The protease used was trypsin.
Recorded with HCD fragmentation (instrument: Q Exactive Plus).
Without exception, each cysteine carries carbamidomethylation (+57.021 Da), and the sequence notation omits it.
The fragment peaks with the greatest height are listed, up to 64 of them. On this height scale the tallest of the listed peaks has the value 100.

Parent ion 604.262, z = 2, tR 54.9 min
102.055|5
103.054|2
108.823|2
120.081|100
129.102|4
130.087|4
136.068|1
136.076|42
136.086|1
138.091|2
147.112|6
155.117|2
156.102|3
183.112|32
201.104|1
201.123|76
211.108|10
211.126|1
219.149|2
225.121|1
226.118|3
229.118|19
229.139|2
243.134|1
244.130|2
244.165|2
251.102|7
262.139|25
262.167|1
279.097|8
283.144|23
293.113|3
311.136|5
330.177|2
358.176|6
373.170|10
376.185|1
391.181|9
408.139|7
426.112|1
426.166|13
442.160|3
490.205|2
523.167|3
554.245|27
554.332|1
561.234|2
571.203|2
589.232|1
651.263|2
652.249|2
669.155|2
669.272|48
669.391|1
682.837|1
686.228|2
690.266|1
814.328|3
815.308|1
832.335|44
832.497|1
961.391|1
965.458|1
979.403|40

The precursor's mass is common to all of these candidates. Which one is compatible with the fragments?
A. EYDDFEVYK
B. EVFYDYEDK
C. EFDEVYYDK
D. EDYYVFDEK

B

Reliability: 99%
Fragment assignments: 102.055 is a1 | 120.081 is F immonium | 129.102 is y1-H2O | 130.087 is y1-NH3 | 136.076 is Y immonium | 147.112 is y1 | 201.123 is a2 | 211.108 is b2-H2O | 229.118 is b2 | 244.130 is y2-H2O | 251.102 is internal YD-CO | 262.139 is y2 | 279.097 is internal YD | 283.144 is internal FY-CO | 293.113 is internal YE | 311.136 is internal FY | 358.176 is b3-H2O | 373.170 is y3-H2O | 376.185 is b3 | 391.181 is y3 | 408.139 is internal DYE | 426.166 is internal FYD | 442.160 is internal YDY | 490.205 is y7^2+ | 523.167 is internal DYED | 554.245 is y4 | 571.203 is internal YDYE | 589.232 is internal FYDY | 651.263 is y5-H2O | 652.249 is y5-NH3 | 669.272 is y5 | 814.328 is y6-H2O | 815.308 is y6-NH3 | 832.335 is y6 | 961.391 is y7-H2O | 979.403 is y7